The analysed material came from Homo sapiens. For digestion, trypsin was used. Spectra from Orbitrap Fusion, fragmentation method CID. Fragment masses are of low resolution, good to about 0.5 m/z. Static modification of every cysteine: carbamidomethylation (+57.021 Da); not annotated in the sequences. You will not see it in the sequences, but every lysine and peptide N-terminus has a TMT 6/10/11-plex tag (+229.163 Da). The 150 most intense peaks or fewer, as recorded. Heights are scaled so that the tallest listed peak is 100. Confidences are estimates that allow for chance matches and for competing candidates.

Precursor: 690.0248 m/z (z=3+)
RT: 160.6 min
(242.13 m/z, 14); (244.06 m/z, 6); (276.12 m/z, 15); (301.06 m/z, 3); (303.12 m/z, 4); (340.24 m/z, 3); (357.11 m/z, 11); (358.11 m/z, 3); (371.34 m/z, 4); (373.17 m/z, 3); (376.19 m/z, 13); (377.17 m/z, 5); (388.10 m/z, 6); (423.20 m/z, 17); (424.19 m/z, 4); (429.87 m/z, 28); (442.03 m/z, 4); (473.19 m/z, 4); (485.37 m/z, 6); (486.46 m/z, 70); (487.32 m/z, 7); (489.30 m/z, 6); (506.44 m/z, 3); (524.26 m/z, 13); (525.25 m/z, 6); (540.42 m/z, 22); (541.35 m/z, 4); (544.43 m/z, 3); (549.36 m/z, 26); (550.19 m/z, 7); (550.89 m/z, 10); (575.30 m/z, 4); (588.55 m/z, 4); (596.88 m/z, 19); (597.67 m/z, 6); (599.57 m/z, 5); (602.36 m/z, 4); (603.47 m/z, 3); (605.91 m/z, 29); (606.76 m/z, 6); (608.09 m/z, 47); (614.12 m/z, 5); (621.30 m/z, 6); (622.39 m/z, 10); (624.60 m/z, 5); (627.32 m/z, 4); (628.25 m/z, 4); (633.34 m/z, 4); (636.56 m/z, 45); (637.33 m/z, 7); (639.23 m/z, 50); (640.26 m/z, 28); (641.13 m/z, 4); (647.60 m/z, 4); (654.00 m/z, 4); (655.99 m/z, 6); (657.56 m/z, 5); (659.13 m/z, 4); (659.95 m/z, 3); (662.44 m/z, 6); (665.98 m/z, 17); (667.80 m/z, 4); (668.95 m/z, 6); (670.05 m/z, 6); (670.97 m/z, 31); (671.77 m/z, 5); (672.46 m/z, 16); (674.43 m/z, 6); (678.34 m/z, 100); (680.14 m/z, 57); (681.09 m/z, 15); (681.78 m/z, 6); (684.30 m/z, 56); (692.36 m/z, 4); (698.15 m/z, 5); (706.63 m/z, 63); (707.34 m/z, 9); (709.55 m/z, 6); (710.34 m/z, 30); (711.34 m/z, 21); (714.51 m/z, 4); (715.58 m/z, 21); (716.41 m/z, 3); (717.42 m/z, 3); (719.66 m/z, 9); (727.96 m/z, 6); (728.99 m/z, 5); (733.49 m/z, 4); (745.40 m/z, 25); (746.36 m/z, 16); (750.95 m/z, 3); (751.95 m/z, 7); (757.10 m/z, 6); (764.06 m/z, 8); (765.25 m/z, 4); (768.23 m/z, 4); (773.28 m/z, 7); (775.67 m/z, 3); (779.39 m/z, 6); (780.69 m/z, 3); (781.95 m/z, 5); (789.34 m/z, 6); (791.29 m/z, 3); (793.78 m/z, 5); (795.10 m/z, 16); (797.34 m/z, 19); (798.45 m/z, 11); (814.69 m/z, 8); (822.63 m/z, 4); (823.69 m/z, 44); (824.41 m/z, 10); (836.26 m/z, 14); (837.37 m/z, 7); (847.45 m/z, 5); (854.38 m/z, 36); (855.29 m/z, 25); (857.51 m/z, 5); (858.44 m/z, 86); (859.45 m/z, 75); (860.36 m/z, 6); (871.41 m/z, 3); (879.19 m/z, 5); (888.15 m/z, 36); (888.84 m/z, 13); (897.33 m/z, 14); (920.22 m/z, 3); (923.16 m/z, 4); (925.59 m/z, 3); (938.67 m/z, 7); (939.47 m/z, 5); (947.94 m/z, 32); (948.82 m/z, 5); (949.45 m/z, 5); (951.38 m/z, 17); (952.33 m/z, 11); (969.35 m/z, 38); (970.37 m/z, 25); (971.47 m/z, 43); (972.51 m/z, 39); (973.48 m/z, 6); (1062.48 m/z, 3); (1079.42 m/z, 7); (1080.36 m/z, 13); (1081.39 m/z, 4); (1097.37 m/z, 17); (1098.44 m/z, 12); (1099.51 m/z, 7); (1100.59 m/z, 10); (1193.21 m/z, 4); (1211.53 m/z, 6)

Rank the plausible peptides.
LTDWILQDGSADTFTR, 0.99

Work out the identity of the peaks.
ion	m/z
b5	858.44
b10++	680.14
prec-H2O+++	684.30
y5	639.23
b8++	608.09
b9++	636.56
b13++	823.69
b6	971.47
y9	969.35
y8	854.38
b14-H2O++	888.15
b15++	947.94
b10-H2O++	670.97
y6	710.34
y11++	605.91
b5++	429.87
y10++	549.36
y8 isotope	855.29
y9 isotope	970.37
b4	745.40
b11++	715.58
y7	797.34
y11-H2O++	596.88
y9-H2O	951.38
y10	1097.37
y3	423.20
y2	276.12
y4	524.26
y10-NH3	1080.36
y10 isotope	1098.44
y7 isotope	798.45
y9-H2O isotope	952.33
y4 isotope	525.25
y10-NH3 isotope	1081.39
y3 isotope	424.19

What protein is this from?
Antigen peptide transporter 1 (TAP1, Q03518), residues 211 to 226.

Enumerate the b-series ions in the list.
b4, b5, b6, b8, b9, b10, b11, b13 and b15.

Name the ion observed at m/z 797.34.
The peak at m/z 797.34 is the ion y7, which here means the last 7 residues (SADTFTR), charge 1+.